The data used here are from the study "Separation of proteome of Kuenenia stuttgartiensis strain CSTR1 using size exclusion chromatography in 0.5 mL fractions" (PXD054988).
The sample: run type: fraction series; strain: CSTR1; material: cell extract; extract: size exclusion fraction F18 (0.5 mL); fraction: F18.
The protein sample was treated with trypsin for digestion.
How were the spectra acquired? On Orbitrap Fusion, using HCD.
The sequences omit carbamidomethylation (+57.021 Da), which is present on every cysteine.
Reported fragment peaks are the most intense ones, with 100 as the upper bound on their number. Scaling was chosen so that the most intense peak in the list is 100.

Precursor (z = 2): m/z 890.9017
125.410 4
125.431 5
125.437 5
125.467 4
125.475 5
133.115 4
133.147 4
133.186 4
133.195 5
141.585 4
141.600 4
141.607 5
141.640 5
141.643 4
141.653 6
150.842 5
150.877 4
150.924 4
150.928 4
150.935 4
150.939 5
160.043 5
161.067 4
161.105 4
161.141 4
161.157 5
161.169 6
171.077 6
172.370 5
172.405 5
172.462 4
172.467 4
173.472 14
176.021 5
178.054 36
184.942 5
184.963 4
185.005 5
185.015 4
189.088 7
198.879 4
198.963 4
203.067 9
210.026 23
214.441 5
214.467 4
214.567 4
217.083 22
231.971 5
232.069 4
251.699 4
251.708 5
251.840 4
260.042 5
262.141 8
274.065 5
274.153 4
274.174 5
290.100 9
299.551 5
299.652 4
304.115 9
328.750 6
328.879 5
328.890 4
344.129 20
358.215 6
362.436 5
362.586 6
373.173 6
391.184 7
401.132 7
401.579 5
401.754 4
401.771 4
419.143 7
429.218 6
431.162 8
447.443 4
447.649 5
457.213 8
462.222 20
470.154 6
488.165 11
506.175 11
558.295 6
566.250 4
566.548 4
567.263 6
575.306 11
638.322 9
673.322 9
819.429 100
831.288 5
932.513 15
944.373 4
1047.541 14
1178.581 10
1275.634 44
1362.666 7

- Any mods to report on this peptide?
  No, there is none to report.

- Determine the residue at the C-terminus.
  Lysine (K)

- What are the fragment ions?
  y2 +DK 262.141, y3 +E 391.184, y4 +A 462.222, y5 +L 575.306, y7 +PF 819.429, y8 +I 932.513, y9 +D 1047.541, y10 +M 1178.581, y11 +P 1275.634, y11++ 638.322, y12 +S 1362.666, b2 +TD 217.083, b3 +S 304.115, b4 +D 419.143, b5 +S 506.175, y3-H2O 373.173, y12-NH3++ 673.322, b4-H2O 401.132, b5-H2O 488.165, b8-H2O 831.288, b9-H2O 944.373, a2 189.088, int. DS 203.067, int. SDS 290.100, int. PMD 344.129, int. IPF 358.215, int. DSPM 431.162, int. PMDI 457.213, int. PFLAE 558.295

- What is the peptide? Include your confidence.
  1. TDSDSPMDIPFLAEDK	0.99

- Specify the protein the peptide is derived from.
  Uncharacterized protein (KsCSTR_00850, Q1PV63, Kuenenia stuttgartiensis), residues 242 to 257; it is shared, with other genes numbering 1.

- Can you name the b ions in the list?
  b2, b3, b4 and b5.

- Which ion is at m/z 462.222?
  Peak m/z 462.222 -> y4: the last 4 residues (AEDK), charge 1+.